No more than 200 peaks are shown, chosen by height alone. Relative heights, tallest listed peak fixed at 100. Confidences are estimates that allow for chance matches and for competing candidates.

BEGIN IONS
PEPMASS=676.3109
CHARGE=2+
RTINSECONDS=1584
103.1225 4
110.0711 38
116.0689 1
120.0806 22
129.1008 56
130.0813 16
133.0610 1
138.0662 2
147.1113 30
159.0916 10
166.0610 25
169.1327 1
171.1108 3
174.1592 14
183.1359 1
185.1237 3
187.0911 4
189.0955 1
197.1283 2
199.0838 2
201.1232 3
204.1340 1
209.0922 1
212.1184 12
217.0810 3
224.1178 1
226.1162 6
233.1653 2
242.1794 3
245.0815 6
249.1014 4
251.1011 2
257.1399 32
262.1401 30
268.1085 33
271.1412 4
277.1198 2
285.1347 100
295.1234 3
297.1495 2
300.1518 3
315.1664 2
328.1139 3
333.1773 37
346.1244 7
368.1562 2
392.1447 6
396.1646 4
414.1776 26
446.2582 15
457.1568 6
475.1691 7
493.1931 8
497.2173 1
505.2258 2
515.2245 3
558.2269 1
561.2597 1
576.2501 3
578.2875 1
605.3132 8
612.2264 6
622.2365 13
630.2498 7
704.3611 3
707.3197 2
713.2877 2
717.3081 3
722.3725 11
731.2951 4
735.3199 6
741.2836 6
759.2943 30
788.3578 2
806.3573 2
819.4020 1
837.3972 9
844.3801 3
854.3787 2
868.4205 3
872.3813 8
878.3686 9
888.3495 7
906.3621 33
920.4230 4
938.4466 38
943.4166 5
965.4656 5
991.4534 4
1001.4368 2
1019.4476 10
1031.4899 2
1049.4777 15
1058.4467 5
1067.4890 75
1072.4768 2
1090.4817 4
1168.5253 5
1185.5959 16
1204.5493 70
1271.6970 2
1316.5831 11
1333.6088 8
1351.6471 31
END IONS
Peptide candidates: {"FHETDEFIADK": "almost certain, 99%"}
PTMs: none; Precursor error: -1.4 ppm; Share of listed intensity explained: 69%; Bond coverage: 10 of 10; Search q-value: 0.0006
Peak identities: 147.1113: y1, 262.1401: y2, 333.1773: y3, 446.2582: y4, 722.3725: y6, 837.3972: y7, 938.4466: y8, 1067.4890: y9, 1204.5493: y10, 285.1347: b2, 414.1776: b3, 515.2245: b4, 630.2498: b5, 759.2943: b6, 906.3621: b7, 1019.4476: b8, 1090.4817: b9, 129.1008: y1-H2O, 315.1664: y3-H2O, 704.3611: y6-H2O, 1049.4777: y9-H2O, 396.1646: b3-H2O, 497.2173: b4-H2O, 741.2836: b6-H2O, 888.3495: b7-H2O, 1001.4368: b8-H2O, 1072.4768: b9-H2O, 257.1399: a2, 731.2951: a6, 878.3686: a7, 991.4534: a8, 217.0810: internal TD, 277.1198: internal EF, 328.1139: internal ETD-H2O, 346.1244: internal ETD, 368.1562: internal HET, 392.1447: internal DEF, 475.1691: internal ETDE, 493.1931: internal TDEF, 505.2258: internal DEFI, 110.0711: imm H, 120.0806: imm F

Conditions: Proteins were subjected to digestion with trypsin.